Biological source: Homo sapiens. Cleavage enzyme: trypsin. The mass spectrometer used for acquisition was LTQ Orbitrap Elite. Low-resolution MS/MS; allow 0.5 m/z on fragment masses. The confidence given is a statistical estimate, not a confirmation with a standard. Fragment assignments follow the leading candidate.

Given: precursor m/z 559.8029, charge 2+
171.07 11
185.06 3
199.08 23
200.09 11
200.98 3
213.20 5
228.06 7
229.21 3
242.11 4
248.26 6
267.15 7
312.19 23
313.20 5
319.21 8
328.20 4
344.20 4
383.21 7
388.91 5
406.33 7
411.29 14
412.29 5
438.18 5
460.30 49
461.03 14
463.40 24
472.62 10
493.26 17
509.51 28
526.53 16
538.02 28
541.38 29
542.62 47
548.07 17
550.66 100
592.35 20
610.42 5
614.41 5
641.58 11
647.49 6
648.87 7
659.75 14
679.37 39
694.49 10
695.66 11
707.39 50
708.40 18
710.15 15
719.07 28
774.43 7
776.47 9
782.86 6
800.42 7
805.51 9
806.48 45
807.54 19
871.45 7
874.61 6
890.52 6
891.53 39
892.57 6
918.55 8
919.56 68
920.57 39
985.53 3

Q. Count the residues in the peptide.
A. It contains 10 residues.

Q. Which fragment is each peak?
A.
248.26,y(2)+
319.21,y(3)+
406.33,y(4)+
647.49,y(6)+
776.47,y(7)+
388.91,y(7)++
891.53,y(8)+
228.06,b(2)+
800.42,b(7)+
871.45,b(8)+
550.66,prec-H2O++
892.57,y(8)+ isotope

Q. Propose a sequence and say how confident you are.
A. {"NLDEQLSAPK[Label:2H(4)]": "98%"}

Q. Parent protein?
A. CCR4-NOT transcription complex subunit 1 (CNOT1, A5YKK6), residues 1311 to 1320.

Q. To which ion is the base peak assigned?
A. The m/z 550.66 peak is prec-H2O++, meaning the whole peptide after loss of water.